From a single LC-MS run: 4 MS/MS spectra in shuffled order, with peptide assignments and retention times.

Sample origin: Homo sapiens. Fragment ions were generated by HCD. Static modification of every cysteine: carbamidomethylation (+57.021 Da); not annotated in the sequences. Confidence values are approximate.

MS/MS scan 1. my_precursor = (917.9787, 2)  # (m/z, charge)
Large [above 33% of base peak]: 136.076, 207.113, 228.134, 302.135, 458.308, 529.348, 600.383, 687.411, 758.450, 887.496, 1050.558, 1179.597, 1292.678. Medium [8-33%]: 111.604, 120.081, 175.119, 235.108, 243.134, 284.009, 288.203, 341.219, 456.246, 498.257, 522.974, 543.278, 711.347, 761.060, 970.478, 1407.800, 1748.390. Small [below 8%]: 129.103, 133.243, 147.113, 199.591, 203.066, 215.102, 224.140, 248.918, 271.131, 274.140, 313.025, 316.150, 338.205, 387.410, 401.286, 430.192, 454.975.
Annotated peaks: y1 +R (175.119), y2 +I (288.203), y3 +L (401.286), y4 +G (458.308), y5 +A (529.348), y6 +A (600.383), y7 +S (687.411), y8 +A (758.450), y9 +E (887.496), y10 +Y (1050.558), y11 +E (1179.597), y12 +L (1292.678), b2 +SD (203.066), b3 +V (302.135), b4 +Q (430.192), b5 +L (543.278), a3 (274.140), internal DV (215.102), internal VQ (228.134), internal LE (243.134), internal VQL (341.219), internal DVQL (456.246), Y immonium (136.076)
First choice: SDVQLLEYEASAAGLIR [0.99]
Elution time: 58.2 minutes

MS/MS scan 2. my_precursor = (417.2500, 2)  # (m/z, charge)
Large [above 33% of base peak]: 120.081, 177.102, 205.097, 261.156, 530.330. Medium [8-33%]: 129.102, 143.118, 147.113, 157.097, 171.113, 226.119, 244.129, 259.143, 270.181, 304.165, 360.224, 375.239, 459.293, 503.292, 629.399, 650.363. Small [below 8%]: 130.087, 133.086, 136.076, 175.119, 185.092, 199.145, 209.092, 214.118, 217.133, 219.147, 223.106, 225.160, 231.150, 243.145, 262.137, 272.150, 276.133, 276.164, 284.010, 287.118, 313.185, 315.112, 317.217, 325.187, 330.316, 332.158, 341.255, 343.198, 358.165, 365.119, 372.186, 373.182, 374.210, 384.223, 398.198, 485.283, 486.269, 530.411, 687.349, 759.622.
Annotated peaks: y1 +K (147.113), y2 +N (261.156), y3 +V (360.224), y4 +V (459.293), y5 +A (530.330), y6 +V (629.399), b2 +GF (205.097), b3 +V (304.165), y1-H2O (129.102), y1-NH3 (130.087), y2-H2O (243.145), y2-NH3 (244.129), y3-NH3 (343.198), a2 (177.102), internal VA-CO (143.118), internal VA (171.113), internal VV (199.145), internal VN (214.118), internal VAV (270.181), internal VVN (313.185), internal AVVN (384.223), F immonium (120.081)
First choice: GFVAVVNK [0.99]
Elution time: 37.3 minutes

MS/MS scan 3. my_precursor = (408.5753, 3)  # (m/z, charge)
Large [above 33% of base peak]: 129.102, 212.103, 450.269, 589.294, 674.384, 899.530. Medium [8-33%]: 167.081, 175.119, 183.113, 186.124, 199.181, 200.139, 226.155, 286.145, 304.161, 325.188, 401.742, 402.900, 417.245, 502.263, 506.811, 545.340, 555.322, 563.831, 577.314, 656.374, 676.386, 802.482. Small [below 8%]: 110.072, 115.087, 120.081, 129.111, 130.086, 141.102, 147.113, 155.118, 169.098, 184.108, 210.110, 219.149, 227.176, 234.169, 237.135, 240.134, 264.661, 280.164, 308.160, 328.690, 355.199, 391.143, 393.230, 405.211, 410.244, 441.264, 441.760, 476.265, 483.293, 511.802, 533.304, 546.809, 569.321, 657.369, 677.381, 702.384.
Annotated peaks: y1 +R (175.119), y2 +E (304.161), y3 +L (417.245), y4 +K (545.340), y5 +E (674.384), y6 +K (802.482), y6^2+ (401.742), y7 +P (899.530), y7^2+ (450.269), y8^2+ +L (506.811), y9^2+ +N (563.831), b2 +PN (212.103), b3 +L (325.188), y4-NH3^2+ (264.661), y5-H2O (656.374), y5-H2O^2+ (328.690), y6-NH3^2+ (393.230), y7-H2O^2+ (441.264), y7-NH3^2+ (441.760), y9-NH3^2+ (555.322), b3-NH3 (308.160), b4-NH3 (405.211), b5-NH3 (533.304), a2 (184.108), prec-NH3^3+ (402.900), internal PK (226.155), internal PKE (355.199), internal PKEK (483.293)
First choice: PNLPKEKLER [0.99]
Elution time: 38.7 minutes

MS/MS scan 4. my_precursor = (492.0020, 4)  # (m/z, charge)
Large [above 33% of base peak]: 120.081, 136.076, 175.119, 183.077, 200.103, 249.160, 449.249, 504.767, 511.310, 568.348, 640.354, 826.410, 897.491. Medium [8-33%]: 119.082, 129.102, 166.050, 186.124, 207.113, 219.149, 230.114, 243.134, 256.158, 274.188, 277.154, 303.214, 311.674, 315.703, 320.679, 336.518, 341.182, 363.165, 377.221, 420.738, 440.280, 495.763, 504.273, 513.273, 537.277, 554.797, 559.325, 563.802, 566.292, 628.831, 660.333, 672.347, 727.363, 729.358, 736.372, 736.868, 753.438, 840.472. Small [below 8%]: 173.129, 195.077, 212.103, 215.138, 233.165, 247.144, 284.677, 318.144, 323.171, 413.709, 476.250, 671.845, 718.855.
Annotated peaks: y1 +R (175.119), y2 +K (303.214), y4 +AH (511.310), y4^2+ (256.158), y5 +E (640.354), y5^2+ (320.679), y6 +I (753.438), y6^2+ (377.221), y7 +S (840.472), y7^2+ (420.738), y8 +G (897.491), y8^2+ (449.249), y9^2+ +Q (513.273), y10^2+ +T (563.802), b2 +AQ (200.103), b3 +Y (363.165), b4 +I (476.250), y5-H2O^2+ (311.674), y9-H2O^2+ (504.273), y9-NH3^2+ (504.767), y10-H2O^2+ (554.797), y12-H2O^2+ (671.845), y13-H2O^2+ (736.372), b2-NH3 (183.077), internal TQ-H2O (212.103), internal IE-CO (215.138), internal TQ (230.114), internal IE (243.134), internal YI-CO (249.160), internal YI (277.154), F immonium (120.081), Y immonium (136.076), y12-H2O^2+ M+1 (672.347), y13-H2O^2+ M+1 (736.868)
First choice: AQYIESFTQGSIEAHKR [0.99]
Elution time: 40.8 minutes